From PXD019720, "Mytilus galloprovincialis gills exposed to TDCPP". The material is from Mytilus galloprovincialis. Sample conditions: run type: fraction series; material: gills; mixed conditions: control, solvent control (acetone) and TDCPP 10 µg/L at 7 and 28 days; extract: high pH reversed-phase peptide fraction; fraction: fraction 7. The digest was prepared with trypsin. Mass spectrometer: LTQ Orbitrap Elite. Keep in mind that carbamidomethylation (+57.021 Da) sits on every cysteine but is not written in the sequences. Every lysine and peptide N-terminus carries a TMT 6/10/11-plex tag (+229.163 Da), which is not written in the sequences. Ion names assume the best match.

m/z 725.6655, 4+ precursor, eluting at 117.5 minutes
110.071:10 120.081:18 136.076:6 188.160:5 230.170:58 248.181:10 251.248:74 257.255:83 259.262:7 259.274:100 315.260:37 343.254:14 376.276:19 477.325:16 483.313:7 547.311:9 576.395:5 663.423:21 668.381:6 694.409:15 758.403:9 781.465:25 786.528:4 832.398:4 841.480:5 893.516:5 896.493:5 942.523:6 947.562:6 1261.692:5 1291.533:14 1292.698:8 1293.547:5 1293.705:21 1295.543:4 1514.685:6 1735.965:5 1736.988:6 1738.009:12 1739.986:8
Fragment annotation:
376.276  y1
668.381  y3
781.465  y4
896.493  y5
947.562  y10 2+
343.254  b1
547.311  b3
758.403  b5
483.313  b3-CH4SO
694.409  b5-CH4SO
841.480  b6-CH4SO
942.523  b7-CH4SO
315.260  a1
120.081  immonium F
136.076  immonium Y
230.170  cleaved tag
Proposed peptide: IM(ox)GPNFTPGKKEDLYEK (confidence 99%)
Chemical formula: C121[13C]16H219N25[15N]4O36S | Monoisotopic mass: 2898.6336 Da | Explained intensity: 36% | Precursor neutral mass: 2898.633 Da | Order taken from the database: M2-G3, P4-N5, F6-T7, P8-E12, Y15-E16